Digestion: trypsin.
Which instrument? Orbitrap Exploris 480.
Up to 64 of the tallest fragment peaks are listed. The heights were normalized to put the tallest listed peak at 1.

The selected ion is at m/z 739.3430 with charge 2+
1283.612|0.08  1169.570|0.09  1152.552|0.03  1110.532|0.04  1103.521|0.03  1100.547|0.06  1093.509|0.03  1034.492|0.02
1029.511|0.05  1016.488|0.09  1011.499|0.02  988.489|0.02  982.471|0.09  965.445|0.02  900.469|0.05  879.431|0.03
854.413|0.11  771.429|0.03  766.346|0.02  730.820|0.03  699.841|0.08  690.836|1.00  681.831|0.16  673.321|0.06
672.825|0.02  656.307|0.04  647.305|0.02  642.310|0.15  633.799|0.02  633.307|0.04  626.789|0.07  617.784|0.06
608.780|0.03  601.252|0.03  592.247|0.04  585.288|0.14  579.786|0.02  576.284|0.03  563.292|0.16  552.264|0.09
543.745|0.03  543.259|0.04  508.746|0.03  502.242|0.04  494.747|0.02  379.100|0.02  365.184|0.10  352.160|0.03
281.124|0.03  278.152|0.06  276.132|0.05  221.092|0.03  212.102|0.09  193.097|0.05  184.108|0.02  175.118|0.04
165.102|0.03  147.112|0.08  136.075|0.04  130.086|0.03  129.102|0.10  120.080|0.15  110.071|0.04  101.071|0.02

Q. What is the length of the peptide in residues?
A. It has 11 residues.

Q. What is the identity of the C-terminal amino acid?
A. R = arginine.

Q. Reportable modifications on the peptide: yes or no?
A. Nope.

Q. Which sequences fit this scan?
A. GYFQQYQPYQR (confidence 99%)

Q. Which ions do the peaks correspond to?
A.
y1 175.118
y4 563.292
y6 854.413
y7 982.471
y8 1110.532
b2 221.092
y7-NH3 965.445
y8-NH3 1093.509
a2 193.097
immonium Q 101.071
immonium F 120.080
immonium Y 136.075

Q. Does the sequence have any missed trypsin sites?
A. None.

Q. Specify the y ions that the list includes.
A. y1, y4, y6, y7 and y8.

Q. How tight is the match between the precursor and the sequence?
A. Calculated m/z: 739.3466; error: -4.8 ppm.